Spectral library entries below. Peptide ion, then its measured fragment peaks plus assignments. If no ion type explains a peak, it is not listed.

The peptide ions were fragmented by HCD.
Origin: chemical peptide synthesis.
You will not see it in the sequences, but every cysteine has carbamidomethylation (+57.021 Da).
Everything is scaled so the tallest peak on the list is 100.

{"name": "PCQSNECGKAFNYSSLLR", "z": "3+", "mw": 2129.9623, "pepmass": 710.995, "ions": [[120.08, 9, "Imm-F"], [136.08, 5, "Imm-Y"], [175.12, 10, "y1"], [186.12, 5, "internal GK"], [230.10, 11, "a2"], [258.09, 38, "b2"], [386.15, 15, "b3"], [557.72, 6, "b10-H2O++"], [566.73, 24, "b10++"], [575.35, 21, "y5"], [628.34, 9, "y11++"], [640.26, 19, "b11++"], [678.64, 22, "y17+++"], [697.30, 7, "b12++"], [705.00, 60, "precursor-H2O+++"], [705.32, 100, "precursor-NH3+++"], [708.36, 28, "y12++"], [716.27, 9, "b6"], [738.41, 23, "y6"], [772.89, 8, "y13++"], [829.90, 13, "y14++"], [852.45, 25, "y7"], [873.42, 44, "y15++"], [928.45, 8, "y16-H2O++"], [928.94, 22, "y16-NH3++"], [937.45, 76, "y16++"], [999.52, 22, "y8"], [1017.46, 42, "y17++"], [1070.56, 21, "y9"]]}
Certainty: near certain, 99%